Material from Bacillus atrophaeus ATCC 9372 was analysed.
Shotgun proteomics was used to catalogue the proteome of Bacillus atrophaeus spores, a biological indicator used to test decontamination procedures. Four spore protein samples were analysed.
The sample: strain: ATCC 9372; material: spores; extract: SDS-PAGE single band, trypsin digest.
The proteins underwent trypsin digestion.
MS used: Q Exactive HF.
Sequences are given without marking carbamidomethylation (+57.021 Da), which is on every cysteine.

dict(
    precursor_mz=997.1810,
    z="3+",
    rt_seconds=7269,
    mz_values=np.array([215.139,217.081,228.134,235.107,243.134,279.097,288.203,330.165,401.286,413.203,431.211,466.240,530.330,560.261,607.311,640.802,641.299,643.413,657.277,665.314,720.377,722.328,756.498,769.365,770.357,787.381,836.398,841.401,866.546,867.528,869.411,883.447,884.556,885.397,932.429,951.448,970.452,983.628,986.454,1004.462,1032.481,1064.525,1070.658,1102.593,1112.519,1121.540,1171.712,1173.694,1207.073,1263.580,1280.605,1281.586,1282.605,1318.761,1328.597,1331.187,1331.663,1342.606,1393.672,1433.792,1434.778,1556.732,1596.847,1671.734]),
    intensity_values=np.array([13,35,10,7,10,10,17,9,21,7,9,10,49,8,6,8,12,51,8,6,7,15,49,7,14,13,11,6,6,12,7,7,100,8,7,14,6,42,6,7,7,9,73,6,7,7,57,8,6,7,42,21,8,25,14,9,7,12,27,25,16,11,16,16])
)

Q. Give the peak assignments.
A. 288.20 -> y2, 401.29 -> y3, 530.33 -> y4, 643.41 -> y5, 756.50 -> y6, 884.56 -> y7, 983.63 -> y8, 1070.66 -> y9, 1171.71 -> y10, 1318.76 -> y11, 1433.79 -> y12, 1596.85 -> y13, 217.08 -> b2, 330.17 -> b3, 431.21 -> b4, 560.26 -> b5, 787.38 -> b7, 1280.61 -> b11, 640.80 -> b11++, 1393.67 -> b12, 1556.73 -> b13, 836.40 -> b14++, 866.55 -> y7-H2O, 867.53 -> y7-NH3, 413.20 -> b4-H2O, 657.28 -> b6-NH3, 769.37 -> b7-H2O, 770.36 -> b7-NH3, 932.43 -> b8-H2O, 1263.58 -> b11-NH3, 951.45 -> b16-H2O++, 215.14 -> internal IT, 228.13 -> internal NL, 243.13 -> internal EI, 279.10 -> internal YD, 641.30 -> b11++ isotope

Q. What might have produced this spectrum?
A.
1. SEITENLYSKDIYDFTSVQILELIR: 0.99

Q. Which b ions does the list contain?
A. b2, b3, b4, b5, b7, b11, b12, b13 and b14.

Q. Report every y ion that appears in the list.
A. y2, y3, y4, y5, y6, y7, y8, y9, y10, y11, y12 and y13.

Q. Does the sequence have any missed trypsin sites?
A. No cut occurred after K10, so the count is 1.

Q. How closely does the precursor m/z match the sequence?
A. The error is -4.0 ppm, given a calculated m/z of 997.1850.